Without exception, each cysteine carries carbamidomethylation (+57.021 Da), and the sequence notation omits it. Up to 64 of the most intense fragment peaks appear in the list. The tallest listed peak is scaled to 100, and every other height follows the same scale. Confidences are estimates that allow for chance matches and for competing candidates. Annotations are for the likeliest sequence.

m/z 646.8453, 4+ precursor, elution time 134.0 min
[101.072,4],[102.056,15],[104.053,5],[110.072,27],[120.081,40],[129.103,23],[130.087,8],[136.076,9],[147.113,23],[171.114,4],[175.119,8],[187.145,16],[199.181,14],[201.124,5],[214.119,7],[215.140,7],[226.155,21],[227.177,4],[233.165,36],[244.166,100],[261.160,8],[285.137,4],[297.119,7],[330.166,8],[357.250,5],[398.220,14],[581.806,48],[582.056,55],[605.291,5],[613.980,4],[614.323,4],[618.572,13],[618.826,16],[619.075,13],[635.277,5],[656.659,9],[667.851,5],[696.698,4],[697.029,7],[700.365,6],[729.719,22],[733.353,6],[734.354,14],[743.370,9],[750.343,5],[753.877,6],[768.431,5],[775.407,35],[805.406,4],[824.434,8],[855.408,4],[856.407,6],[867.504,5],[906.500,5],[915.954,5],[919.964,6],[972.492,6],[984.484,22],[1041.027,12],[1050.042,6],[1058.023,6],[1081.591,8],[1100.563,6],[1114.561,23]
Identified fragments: 147.113: y_1, 244.166: y_2, 357.250: y_3, 667.851: y_11^2, 753.877: y_13^2, 696.698: y_18^3, 729.719: y_19^3, 775.407: y_20^3, 581.806: y_20^4, 824.434: y_21^3, 618.572: y_21^4, 261.160: b_2, 398.220: b_3, 1050.042: b_18^2, 700.365: b_18^3, 1114.561: b_19^2, 743.370: b_19^3, 129.103: y_1-H2O, 130.087: y_1-NH3, 226.155: y_2-H2O, 1041.027: b_18-H2O^2, 233.165: a_2, 201.124: int. VT, 285.137: int. FH, 101.072: immonium Q, 102.056: immonium E, 110.072: immonium H, 120.081: immonium F, 136.076: immonium Y, 582.056: y_20^4 isotope, 618.826: y_21^4 isotope, 619.075: y_21^4 2nd isotope, 697.029: y_18^3 isotope
Peptide call: LFHVRPVTQGDVYRAETEEIPK 90%
Formula: C116H182N32O35; Theoretical neutral mass: 2583.3445 Da; Protein match: Rho-associated protein kinase 1 (ROCK1, Q13464); Location: 1173-1194; Protein's organism: Homo sapiens; Order not shown by the fragments: R5-Q9, G10-D11, V12-E18

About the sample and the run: The sample derives from Homo sapiens. Experimental condition: material: cell line; strain: TOV112D. The peptides come from proteins digested with trypsin. The fragments were produced by HCD.